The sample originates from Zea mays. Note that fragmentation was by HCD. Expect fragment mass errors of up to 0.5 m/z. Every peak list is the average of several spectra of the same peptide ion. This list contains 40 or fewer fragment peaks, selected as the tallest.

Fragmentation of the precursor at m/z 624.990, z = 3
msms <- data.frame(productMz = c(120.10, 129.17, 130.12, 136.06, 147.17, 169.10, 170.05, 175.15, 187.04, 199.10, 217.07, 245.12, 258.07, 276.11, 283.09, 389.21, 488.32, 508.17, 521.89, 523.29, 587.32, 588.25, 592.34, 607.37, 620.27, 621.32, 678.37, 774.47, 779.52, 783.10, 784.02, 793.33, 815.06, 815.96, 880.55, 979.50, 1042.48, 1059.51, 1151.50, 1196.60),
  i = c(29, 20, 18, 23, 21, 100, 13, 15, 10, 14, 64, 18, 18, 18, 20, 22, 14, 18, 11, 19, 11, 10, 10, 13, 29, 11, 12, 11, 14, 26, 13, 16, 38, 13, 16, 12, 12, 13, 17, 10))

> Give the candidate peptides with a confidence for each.
LMATM(ox)LHNGTEAVVLEK - confident, 99%

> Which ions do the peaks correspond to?
- 129.17: y1-H2O
- 147.17: y1
- 217.07: a2
- 245.12: b2
- 258.07: y2-H2O
- 276.11: y2
- 389.21: y3
- 488.32: y4
- 587.32: y5
- 779.52: y14++
- 815.06: y15++
- 880.55: y16++
- 1042.48: y10-NH3
- 1059.51: y10
- 1196.60: y11

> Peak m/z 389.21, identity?
m/z 389.21: y3, the last 3 residues (LEK), charge 1+.

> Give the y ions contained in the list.
y1, y2, y3, y4, y5, y10, y11, y14, y15 and y16.

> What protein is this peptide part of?
UDP-N-acetylmuramoyl-L-alanyl-D-glutamate--2,6-diaminopimelate ligase MurE homolog, chloroplastic (MURE, K7WCC7), residues 393 to 409.

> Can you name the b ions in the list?
b2.